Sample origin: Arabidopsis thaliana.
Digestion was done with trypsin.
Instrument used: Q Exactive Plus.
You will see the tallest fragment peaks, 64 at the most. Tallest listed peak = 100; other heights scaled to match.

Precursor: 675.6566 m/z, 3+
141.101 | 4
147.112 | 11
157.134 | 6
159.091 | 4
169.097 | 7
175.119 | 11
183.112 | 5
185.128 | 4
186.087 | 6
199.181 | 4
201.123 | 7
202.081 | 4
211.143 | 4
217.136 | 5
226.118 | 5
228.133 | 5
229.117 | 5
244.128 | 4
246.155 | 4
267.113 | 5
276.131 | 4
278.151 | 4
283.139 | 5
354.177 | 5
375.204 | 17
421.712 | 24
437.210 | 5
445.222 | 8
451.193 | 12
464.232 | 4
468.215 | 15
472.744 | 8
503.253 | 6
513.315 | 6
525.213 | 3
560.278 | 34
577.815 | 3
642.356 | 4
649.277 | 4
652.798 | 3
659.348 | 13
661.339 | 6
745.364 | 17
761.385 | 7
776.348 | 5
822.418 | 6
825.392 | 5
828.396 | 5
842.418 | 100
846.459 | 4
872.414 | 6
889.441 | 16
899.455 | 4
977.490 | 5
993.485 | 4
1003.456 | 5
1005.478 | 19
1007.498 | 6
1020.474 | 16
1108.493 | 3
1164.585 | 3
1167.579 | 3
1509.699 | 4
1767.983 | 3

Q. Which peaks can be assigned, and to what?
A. int PA-CO = 141.101, y1 = 147.112, int PA = 169.097, int AN = 186.087, a2 = 201.123, b2 = 229.117, int DK = 244.128, int FQ = 276.131, y2 = 278.151, int PAN = 283.139, int PANA = 354.177, y3 = 375.204, y8^2 = 421.712, b7^2 = 445.222, int PANAN = 468.215, y5 = 560.278, y7 = 745.364, b6 = 761.385, y8-NH3 = 825.392, y8 = 842.418, b7-NH3 = 872.414, b7 = 889.441, b8-NH3 = 1003.456, y9 = 1005.478, b8 = 1020.474

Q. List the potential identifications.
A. {"LDKEFQQMYPANANPMK": "near certain, 99%"}

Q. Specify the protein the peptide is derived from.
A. Protein FAM33A (AT9943_LOCUS7613, A0A7G2EAV0), residues 31 to 47 (other genes whose proteins hold it: 2).